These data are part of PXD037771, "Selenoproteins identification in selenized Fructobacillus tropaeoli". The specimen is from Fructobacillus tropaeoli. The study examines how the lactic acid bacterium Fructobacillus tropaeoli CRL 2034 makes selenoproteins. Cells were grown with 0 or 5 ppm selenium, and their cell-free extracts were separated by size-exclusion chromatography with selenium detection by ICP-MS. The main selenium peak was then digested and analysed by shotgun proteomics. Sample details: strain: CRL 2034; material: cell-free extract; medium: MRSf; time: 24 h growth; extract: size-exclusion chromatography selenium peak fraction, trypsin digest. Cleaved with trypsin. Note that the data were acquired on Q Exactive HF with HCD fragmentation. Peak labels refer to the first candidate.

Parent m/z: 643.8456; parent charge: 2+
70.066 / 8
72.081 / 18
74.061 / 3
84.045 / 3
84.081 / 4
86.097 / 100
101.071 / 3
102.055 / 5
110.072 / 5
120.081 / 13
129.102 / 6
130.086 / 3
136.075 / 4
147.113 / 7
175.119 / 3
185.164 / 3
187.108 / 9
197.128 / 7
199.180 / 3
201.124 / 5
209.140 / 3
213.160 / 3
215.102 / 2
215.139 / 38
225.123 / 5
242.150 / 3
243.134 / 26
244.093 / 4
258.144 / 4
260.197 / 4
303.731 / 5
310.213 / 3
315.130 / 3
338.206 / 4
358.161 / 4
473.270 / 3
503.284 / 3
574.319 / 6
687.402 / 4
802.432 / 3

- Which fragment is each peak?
  147.113 [y1 +K], 260.197 [y2 +I], 503.284 [y4 +NE], 574.319 [y5 +A], 687.402 [y6 +L], 802.432 [y7 +D], 243.134 [b2 +EL], 129.102 [y1-H2O], 130.086 [y1-NH3], 225.123 [b2-H2O], 338.206 [b3-H2O], 102.055 [a1], 215.139 [a2], 244.093 [int. NE], 315.130 [int. ANE], 358.161 [int. IED], 84.045 [E-H2O immonium], 84.081 [K-NH3 immonium], 86.097 [L/I immonium]

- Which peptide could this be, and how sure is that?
  ELIEDLANEIK
Assignment confidence: very strong, 99%

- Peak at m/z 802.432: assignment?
  The peak at m/z 802.432 is y7: the last 7 residues (DLANEIK), charge 1+.

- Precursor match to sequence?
  Since the calculated m/z is 643.8456, the error works out to +0.1 ppm.

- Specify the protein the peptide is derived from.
  Chromosomal replication initiator protein DnaA (dnaA, A0A3F3HC62), residues 446 to 456.